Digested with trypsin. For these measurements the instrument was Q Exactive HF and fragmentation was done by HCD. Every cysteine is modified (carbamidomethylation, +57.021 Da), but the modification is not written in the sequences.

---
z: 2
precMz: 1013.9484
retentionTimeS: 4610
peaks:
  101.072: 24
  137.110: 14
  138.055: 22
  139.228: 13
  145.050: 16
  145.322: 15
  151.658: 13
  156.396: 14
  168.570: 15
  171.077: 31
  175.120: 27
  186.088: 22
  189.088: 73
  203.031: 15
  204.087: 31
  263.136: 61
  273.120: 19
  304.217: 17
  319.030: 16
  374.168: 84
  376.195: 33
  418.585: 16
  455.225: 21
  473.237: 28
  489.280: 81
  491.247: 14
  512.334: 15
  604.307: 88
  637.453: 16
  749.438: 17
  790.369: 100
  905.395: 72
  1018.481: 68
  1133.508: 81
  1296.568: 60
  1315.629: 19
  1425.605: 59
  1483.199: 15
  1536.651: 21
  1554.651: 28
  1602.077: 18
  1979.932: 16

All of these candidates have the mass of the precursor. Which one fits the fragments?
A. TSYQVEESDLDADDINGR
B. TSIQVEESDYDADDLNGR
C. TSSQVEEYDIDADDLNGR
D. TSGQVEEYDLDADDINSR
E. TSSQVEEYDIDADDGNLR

D, namely TSGQVEEYDLDADDINSR. Looking at matched b and y ions, we get 2 for A, 2 for B, 2 for C, 14 for D and 2 for E.

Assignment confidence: very high
Fragment annotation: y1 (175.120), y3 (376.195), y4 (489.280), y5 (604.307), y7 (790.369), y8 (905.395), y9 (1018.481), y10 (1133.508), y11 (1296.568), y12 (1425.605), y13 (1554.651), b2 (189.088), b4 (374.168), b5 (473.237), y13-H2O (1536.651), b2-H2O (171.077), b5-H2O (455.225), int. GQ (186.088), int. SGQ (273.120), immonium Q (101.072)